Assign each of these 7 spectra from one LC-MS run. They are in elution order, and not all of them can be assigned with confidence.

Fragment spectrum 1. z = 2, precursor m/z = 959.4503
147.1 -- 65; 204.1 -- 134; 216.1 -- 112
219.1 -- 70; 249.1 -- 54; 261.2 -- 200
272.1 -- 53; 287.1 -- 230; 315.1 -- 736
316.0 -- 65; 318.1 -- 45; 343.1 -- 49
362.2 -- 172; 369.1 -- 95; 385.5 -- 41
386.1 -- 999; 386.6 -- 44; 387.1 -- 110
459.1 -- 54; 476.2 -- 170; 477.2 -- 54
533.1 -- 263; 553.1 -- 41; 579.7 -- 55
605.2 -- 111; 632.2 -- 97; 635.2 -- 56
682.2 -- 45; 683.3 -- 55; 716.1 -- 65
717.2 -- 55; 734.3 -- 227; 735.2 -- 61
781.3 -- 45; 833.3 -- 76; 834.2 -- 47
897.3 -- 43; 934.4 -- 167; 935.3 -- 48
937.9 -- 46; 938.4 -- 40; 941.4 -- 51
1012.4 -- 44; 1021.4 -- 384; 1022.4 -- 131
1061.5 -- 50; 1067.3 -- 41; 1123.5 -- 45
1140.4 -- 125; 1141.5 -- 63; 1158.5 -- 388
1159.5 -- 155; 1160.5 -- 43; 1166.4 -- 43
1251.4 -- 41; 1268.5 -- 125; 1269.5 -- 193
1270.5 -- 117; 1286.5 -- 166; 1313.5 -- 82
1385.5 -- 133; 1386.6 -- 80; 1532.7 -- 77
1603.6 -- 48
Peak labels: 386.1 b(4), 315.1 b(3), 1158.5 y(11), 1021.4 y(10), 533.1 b(5), 287.1 a(3), 734.3 y(7), 261.2 y(3), 1269.5 y(12)-NH3, 362.2 y(4), 476.2 y(5), 934.4 y(9), 1286.5 y(12), 1159.5 y(11) iso1, 204.1 y(2), 1385.5 y(13), 1022.4 y(10) iso1, 1140.4 y(11)-H2O, 1268.5 y(12)-H2O, 1270.5 y(12)-NH3 iso1, 216.1 b(2), 605.2 y(6), 632.2 b(6), 369.1 b(4)-NH3, 1313.5 b(12), 1386.6 y(13) iso1, 1532.7 y(14), 833.3 y(8), 147.1 y(1), 735.2 y(7) iso1, 579.7 y(11)++, 477.2 y(5) iso1, 459.1 y(5)-NH3, 935.3 y(9) iso1, 1603.6 y(15), 834.2 y(8) iso1, 1166.4 b(11)-H2O, 897.3 b(8), 1067.3 b(10)-H2O
Suggested sequence: [Carbamyl]-GDVAFVQHSTVEENTGGK [very likely]
Calculated monoisotopic mass: 1916.8864 Da; Explained intensity: 83%; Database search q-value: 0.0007; Order taken from the database: G1-D2

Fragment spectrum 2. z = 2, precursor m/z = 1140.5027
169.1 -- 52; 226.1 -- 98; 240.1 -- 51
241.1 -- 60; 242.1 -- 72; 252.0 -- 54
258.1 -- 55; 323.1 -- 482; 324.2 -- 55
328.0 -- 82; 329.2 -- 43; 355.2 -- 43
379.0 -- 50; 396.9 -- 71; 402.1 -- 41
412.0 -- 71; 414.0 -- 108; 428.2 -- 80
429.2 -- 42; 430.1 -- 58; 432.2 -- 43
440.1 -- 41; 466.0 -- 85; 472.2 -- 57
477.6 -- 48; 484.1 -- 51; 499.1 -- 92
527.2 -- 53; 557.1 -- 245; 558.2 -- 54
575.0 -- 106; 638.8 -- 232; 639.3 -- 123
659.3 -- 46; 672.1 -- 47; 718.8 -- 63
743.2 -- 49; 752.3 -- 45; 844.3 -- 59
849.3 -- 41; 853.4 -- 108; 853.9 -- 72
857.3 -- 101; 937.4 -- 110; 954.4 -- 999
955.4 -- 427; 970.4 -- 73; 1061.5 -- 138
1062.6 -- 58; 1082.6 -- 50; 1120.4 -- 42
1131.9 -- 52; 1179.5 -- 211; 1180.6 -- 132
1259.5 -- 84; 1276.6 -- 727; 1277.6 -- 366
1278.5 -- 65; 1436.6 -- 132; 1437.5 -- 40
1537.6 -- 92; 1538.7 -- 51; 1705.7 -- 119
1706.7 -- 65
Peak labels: 954.4 y(9), 1276.6 y(12), 955.4 y(9) iso1, 1277.6 y(12) iso1, 557.1 b(5)-H2O, 638.8 y(12)++, 1179.5 y(11), 1180.6 y(11) iso1, 1436.6 y(13), 1705.7 y(16), 937.4 y(9)-NH3, 853.4 y(16)++, 575.0 b(5), 857.3 y(8), 1537.6 y(14), 499.1 y(5), 1259.5 y(12)-NH3, 328.0 b(3), 428.2 y(4), 396.9 b(4)-H2O, 1706.7 y(16) iso1, 718.8 y(13)++, 241.1 b(2), 558.2 b(5)-H2O iso1, 1538.7 y(14) iso1, 1082.6 y(10), 672.1 b(6), 659.3 y(6), 1437.5 y(13) iso1
Suggested sequence: C[Pyro-carbamidomethyl]PSSC[Carbamidomethyl]PATC[Carbamidomethyl]PPKPPTC[Carbamidomethyl]APGVR [likely]

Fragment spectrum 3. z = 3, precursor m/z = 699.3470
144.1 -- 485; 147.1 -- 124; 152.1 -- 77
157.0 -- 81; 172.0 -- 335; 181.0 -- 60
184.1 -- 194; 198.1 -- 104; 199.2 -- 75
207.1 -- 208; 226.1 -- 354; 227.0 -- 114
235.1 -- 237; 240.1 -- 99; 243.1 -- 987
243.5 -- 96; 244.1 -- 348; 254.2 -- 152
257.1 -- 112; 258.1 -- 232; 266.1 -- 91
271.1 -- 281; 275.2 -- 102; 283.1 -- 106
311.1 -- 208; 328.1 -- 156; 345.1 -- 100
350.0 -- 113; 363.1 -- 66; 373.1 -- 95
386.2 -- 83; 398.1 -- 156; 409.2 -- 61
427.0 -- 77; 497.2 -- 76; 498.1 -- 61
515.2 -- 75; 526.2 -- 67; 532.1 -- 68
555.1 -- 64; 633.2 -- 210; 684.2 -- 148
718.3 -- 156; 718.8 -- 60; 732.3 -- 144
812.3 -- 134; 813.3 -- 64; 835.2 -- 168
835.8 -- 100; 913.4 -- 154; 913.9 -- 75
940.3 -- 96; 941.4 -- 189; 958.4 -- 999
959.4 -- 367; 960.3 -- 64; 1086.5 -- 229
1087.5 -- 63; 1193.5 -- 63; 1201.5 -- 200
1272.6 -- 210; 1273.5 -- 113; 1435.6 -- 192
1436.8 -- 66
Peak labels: 958.4 y(8), 243.1 a(2), 144.1 a(1), 959.4 y(8) iso1, 172.0 b(1), 271.1 b(2), 258.1 y(2)-NH3, 1086.5 y(9), 1272.6 y(11), 633.2 y(5), 311.1 b(3)-NH3, 1201.5 y(10), 1435.6 y(12), 941.4 y(8)-NH3, 835.2 y(14)++, 718.3 y(12)++, 328.1 b(3), 913.4 y(16)++, 732.3 y(6), 147.1 y(1), 1273.5 y(11) iso1, 257.1 y(2)-H2O, 275.2 y(2), 386.2 y(3)-H2O, 427.0 b(4), 515.2 y(4)-NH3, 532.1 y(4), 363.1 y(9)+++, 1436.8 y(12) iso1, 1087.5 y(9) iso1, 409.2 b(4)-H2O
Suggested sequence: [Carbamidomethyl]-NVGVSFYADKPEVTQEQK [likely]

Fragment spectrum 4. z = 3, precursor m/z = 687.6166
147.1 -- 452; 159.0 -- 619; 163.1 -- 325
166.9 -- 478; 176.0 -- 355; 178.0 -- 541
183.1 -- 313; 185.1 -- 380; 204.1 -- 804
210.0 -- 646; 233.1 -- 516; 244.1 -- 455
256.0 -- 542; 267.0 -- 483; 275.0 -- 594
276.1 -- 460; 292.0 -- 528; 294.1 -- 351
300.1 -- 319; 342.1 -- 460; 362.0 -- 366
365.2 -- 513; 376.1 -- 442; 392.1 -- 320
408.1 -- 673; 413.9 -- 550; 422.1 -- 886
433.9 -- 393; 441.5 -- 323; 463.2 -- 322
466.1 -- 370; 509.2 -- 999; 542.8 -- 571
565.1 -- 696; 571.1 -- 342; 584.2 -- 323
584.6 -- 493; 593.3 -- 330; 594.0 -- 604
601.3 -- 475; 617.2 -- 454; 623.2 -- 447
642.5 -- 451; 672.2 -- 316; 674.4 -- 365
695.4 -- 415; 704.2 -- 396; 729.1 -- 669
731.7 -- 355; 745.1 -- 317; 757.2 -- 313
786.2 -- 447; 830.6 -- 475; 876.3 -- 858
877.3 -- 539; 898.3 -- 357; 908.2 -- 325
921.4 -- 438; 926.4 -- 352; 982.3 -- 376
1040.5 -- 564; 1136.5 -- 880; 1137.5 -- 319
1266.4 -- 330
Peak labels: 509.2 y(5), 422.1 y(4), 1136.5 y(10), 876.3 y(8), 729.1 y(7), 275.0 b(2), 877.3 y(8) iso1, 365.2 y(3), 147.1 y(1), 695.4 b(11)++, 176.0 a(1), 294.1 y(2), 593.3 b(9)++, 463.2 b(7)++, 1137.5 y(10) iso1, 672.2 y(6)
Suggested sequence: [Carbamyl]-C[Carbamidomethyl]AC[Carbamidomethyl]SHHEPYFGYSGAFK [likely]

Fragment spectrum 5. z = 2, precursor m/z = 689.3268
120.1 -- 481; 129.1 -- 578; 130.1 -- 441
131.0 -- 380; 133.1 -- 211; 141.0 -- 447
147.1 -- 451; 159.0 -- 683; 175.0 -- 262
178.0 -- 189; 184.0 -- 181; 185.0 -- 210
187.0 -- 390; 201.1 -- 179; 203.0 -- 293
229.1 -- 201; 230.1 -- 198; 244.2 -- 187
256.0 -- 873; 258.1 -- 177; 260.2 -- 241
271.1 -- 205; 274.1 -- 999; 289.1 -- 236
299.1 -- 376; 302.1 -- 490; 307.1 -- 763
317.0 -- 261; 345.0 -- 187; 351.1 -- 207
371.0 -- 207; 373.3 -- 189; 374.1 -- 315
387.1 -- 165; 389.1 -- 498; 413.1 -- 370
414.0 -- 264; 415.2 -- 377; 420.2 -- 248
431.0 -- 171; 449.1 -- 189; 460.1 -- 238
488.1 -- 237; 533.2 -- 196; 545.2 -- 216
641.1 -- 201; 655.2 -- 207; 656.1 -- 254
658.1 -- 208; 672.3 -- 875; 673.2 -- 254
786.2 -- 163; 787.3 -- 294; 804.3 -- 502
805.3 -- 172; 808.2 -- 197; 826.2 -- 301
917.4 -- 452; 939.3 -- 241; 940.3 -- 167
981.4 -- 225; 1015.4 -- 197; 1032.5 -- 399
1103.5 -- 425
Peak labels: 274.1 y(2), 159.0 immonium W, 389.1 b(3), 917.4 b(8)-H2O, 1103.5 b(10), 1032.5 b(9), 175.0 y(1), 371.0 b(3)-H2O, 1015.4 b(9)-NH3, 345.0 y(3), 258.1 b(2), 786.2 y(7)
Suggested sequence: QEMMAAWSPAVR isolated at M+1 [toss-up]

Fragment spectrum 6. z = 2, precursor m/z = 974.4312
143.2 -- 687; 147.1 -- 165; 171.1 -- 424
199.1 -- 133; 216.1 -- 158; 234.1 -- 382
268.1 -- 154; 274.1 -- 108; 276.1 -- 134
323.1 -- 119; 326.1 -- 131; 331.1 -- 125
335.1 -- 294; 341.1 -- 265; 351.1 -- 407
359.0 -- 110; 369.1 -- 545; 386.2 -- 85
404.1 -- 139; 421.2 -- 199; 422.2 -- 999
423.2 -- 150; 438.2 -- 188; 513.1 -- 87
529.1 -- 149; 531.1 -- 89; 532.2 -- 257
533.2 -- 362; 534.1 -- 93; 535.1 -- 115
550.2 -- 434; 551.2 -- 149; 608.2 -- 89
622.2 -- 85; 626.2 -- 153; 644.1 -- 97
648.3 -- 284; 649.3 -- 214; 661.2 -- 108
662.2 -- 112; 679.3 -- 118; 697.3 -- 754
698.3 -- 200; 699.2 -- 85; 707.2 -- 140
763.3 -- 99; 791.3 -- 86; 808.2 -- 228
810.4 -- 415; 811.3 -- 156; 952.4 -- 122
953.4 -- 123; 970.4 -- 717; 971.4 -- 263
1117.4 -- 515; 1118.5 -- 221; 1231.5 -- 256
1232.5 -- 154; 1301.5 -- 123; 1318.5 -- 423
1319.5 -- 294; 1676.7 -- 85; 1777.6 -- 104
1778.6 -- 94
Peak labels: 422.2 y(4), 697.3 y(6), 970.4 y(8), 143.2 a(2), 369.1 b(4), 1117.4 y(9), 550.2 y(5), 171.1 b(2), 1318.5 y(11), 810.4 y(7), 351.1 b(4)-H2O, 234.1 y(2), 533.2 y(5)-NH3, 335.1 y(3), 1319.5 y(11) iso1, 341.1 a(4), 971.4 y(8) iso1, 532.2 y(5)-H2O, 1231.5 y(10), 1118.5 y(9) iso1, 698.3 y(6) iso1, 147.1 y(1), 216.1 y(2)-H2O, 811.3 y(7) iso1, 1232.5 y(10) iso1, 423.2 y(4) iso1, 529.1 b(5), 551.2 y(5) iso1, 404.1 y(4)-H2O, 953.4 y(8)-NH3, 1301.5 y(11)-NH3, 952.4 y(8)-H2O, 679.3 y(6)-H2O, 1777.6 y(15), 1778.6 y(15) iso1, 534.1 y(5)-NH3 iso1, 1676.7 y(14)
Suggested sequence: AVTD[Dehydrated]C[Carbamidomethyl]TSNFC[Carbamidomethyl]LFQSTSK [likely]; AVT[Dehydrated]DC[Carbamidomethyl]TSNFC[Carbamidomethyl]LFQSTSK [long shot]
Too few site-determining ions to place the modification firmly.

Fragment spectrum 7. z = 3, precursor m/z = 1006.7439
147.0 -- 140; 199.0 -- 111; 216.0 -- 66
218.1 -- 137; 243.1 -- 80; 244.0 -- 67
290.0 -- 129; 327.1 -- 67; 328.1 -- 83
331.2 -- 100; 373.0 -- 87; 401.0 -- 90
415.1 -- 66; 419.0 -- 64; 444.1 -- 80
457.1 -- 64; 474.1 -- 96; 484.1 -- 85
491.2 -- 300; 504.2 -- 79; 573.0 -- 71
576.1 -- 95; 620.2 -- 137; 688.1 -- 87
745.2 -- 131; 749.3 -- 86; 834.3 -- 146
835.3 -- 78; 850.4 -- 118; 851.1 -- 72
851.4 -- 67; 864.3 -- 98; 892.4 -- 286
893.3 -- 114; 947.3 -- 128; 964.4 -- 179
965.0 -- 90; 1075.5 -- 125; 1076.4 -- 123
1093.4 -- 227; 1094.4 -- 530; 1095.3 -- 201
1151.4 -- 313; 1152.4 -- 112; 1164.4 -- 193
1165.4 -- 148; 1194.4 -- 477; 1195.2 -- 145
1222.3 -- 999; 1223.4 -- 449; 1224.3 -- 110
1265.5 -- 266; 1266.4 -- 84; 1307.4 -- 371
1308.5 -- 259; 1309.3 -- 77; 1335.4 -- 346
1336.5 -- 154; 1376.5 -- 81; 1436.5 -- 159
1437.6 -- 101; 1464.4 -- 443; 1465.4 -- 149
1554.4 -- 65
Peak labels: 1222.3 b(11), 1094.4 b(9), 1194.4 a(11), 1223.4 b(11) iso1, 1464.4 b(13), 1307.4 a(12), 1335.4 b(12), 1151.4 b(10), 491.2 y(4), 892.4 b(7), 1265.5 y(11), 1093.4 y(9), 1095.3 b(9) iso1, 1164.4 y(10), 964.4 y(8), 1436.5 b(25)++, 1336.5 b(12) iso1, 1465.4 b(13) iso1, 1165.4 y(10) iso1, 147.0 y(1), 218.1 y(2), 620.2 y(5), 745.2 b(6), 947.3 y(8)-NH3, 1075.5 y(9)-H2O, 850.4 y(7), 893.3 b(7) iso1, 1152.4 b(10) iso1, 331.2 y(3), 576.1 b(10)++, 373.0 b(6)++, 688.1 b(5), 749.3 y(6), 1266.4 y(11) iso1, 1376.5 y(12)-H2O, 415.1 b(3)
Suggested sequence: C[Pyro-carbamidomethyl]DRWSGFSDGAIEC[Carbamidomethyl]ETAENTEEC[Carbamidomethyl]IAK [likely]

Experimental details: Proteolysis: trypsin. Dissociation method: HCD. MS2 resolution: low (0.5 m/z tolerance).